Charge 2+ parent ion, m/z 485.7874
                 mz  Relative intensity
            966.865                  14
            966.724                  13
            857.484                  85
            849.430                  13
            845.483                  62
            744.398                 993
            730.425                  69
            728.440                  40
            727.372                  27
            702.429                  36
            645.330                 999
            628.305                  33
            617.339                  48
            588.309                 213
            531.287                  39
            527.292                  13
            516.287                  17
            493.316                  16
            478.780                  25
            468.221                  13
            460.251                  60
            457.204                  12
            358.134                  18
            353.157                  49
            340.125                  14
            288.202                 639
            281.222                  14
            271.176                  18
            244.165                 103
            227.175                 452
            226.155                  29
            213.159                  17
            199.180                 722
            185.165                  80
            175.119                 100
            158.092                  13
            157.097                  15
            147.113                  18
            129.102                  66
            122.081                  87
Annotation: [(175.119, "y1"), (288.202, "y2"), (460.251, "y4"), (531.287, "y5"), (588.309, "y6"), (645.330, "y7"), (744.398, "y8"), (857.484, "y9"), (227.175, "b2"), (158.092, "y1-NH3"), (271.176, "y2-NH3"), (628.305, "y7-NH3"), (727.372, "y8-NH3"), (493.316, "b6-H2O"), (199.180, "a2"), (129.102, "int VG-CO"), (157.097, "int VG"), (185.165, "int LV-CO"), (213.159, "int LV")]
Possible peptides:
#1 LLVGGAGDLR | 0.99
Theoretical neutral mass: 969.5607 Da; Precursor error: -0.5 ppm; Bonds covered: 8 of 9; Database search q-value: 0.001; Protein match: TCP-1 chaperonin subunit zeta (SS50377_10827, V6LZ13); Protein positions: 46-55; Species: Spironucleus salmonicida; Precursor neutral mass: 969.560 Da

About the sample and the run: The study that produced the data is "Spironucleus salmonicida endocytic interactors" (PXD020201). The sample derives from Spironucleus salmonicida. Enzyme: trypsin. Analysis was carried out on Orbitrap Fusion Lumos.